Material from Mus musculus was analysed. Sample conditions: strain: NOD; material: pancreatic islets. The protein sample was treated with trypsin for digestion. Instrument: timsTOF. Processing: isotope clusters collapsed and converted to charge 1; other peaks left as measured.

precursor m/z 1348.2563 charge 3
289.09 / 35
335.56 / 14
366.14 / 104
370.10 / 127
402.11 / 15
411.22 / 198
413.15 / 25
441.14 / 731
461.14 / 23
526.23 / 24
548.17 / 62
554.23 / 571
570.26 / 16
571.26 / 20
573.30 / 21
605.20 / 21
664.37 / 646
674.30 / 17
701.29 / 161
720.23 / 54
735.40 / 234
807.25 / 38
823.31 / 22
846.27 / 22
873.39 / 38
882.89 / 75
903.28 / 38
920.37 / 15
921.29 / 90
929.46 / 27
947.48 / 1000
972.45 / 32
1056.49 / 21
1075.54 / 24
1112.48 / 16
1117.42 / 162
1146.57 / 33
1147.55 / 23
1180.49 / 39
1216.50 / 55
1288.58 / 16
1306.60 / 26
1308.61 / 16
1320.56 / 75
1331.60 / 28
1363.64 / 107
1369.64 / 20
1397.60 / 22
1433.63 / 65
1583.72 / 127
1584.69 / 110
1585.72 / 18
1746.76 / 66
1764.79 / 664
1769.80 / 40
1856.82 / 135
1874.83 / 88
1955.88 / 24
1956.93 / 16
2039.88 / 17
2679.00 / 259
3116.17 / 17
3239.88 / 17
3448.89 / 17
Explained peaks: y3 +YTK 411.22; y6 +PGV 664.37; y7 +A 735.40; y9 +PD 947.48; y10 +Q 1075.54; y11 +A 1146.57; y12 +C(+57.02) 1306.60; y13 +G 1363.64; y15 +GY 1583.72; y16 +W 1769.80; y17 +S 1856.82; y18 +V 1955.88; b4 548.17; b5 +G 605.20; b6 +D 720.23; b7 +S 807.25; b9 +GG 921.29; b11 +PV 1117.42; b12 +V 1216.50; y9-H2O 929.46; y12-H2O 1288.58; b3-H2O 402.11; b8-H2O 846.27; b9-H2O 903.28; C(+57.02)Q internal 289.09; C(+57.02)QGD internal 461.14
Matches:
1. (+57.02)-DSC(+57.02)QGDSGGPVVC(+57.02)NGELQGIVSWGYGC(+57.02)AQPDAPGVYTK (favoured, 65%)
2. D(+57.02)SC(+57.02)QGDSGGPVVC(+57.02)NGELQGIVSWGYGC(+57.02)AQPDAPGVYTK (outside chance, 5%)
3. another sequence or form (outside chance, 30%)
The fragments leave the site open.
Observed mass: 4041.747 Da